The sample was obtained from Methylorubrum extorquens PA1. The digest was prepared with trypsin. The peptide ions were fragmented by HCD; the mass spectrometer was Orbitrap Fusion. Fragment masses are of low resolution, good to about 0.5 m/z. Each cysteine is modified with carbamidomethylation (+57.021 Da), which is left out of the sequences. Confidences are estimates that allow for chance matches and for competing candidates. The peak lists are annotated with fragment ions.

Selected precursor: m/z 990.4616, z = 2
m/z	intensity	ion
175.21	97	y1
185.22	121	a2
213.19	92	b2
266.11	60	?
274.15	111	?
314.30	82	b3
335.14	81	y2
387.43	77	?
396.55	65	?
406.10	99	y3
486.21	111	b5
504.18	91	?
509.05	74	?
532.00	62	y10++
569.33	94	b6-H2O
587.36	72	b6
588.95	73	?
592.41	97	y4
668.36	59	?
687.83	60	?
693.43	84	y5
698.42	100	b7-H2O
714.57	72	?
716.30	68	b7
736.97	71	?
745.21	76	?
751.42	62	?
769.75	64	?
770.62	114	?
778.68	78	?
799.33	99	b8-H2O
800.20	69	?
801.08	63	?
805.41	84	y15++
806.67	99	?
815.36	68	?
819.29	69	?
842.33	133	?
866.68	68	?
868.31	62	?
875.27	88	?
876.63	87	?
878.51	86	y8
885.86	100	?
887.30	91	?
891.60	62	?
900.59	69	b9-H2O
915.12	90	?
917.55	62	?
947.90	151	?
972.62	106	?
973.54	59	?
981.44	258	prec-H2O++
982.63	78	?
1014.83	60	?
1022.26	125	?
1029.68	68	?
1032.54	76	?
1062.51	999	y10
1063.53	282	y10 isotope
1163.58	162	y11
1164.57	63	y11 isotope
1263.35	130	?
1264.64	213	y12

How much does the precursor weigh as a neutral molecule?
It comes to 1978.909 Da, via (m/z − 1.00728) × 2.

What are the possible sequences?
VLTGDTETTPSGGATWACR 0.99

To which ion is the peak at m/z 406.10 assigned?
At m/z 406.10 the ion is y3, which denotes the last 3 residues (ACR), charge 1+.

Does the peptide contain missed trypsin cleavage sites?
None present.

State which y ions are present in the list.
y1, y2, y3, y4, y5, y8, y10, y11, y12 and y15.